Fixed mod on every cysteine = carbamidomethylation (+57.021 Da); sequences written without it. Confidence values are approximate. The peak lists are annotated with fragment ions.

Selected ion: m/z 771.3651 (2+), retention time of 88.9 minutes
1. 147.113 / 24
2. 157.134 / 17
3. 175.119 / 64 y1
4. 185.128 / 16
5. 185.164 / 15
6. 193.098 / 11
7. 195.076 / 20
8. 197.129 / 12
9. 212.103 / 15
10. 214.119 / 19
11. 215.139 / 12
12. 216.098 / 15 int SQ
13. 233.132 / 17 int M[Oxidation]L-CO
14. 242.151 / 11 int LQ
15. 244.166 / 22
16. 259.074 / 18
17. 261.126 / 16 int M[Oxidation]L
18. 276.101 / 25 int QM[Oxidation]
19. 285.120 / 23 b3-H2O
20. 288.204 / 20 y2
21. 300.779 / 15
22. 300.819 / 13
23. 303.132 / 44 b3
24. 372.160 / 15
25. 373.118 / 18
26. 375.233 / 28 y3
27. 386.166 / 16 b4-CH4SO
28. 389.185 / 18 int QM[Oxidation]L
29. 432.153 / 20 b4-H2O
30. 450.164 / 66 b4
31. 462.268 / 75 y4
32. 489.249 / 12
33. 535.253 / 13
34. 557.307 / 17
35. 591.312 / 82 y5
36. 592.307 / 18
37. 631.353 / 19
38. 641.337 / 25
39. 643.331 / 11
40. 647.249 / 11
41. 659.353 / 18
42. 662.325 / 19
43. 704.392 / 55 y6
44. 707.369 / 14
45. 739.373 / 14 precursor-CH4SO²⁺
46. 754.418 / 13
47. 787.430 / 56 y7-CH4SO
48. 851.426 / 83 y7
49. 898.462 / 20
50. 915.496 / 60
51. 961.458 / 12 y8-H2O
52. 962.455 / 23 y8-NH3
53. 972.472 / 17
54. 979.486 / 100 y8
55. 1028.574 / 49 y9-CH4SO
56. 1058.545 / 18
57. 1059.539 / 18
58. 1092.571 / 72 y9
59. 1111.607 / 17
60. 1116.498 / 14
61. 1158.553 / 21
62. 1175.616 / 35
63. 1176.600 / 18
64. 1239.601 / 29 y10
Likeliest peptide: SSQM[Oxidation]LQM[Oxidation]LESSLR
ID confidence: 90%
Alternatives: none
Mods: oxidation on M4 and oxidation on M7
Molecular formula: C61H108N18O24S2
Precursor mass error: -4.5 ppm
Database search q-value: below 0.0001
Measured neutral mass: 1540.716 Da
Residues whose order the peaks leave open: S1-Q3

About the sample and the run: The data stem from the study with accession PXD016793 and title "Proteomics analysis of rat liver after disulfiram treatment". The sample analysed here came from Rattus norvegicus. The sample: strain: Sprague-Dawley; material: liver; treatment: disulfiram; dose: 100 mg/kg body weight; medium: standard diet; time: 12 weeks. The peptides come from proteins digested with trypsin. The instrument in this experiment was Q Exactive; ions were fragmented by HCD.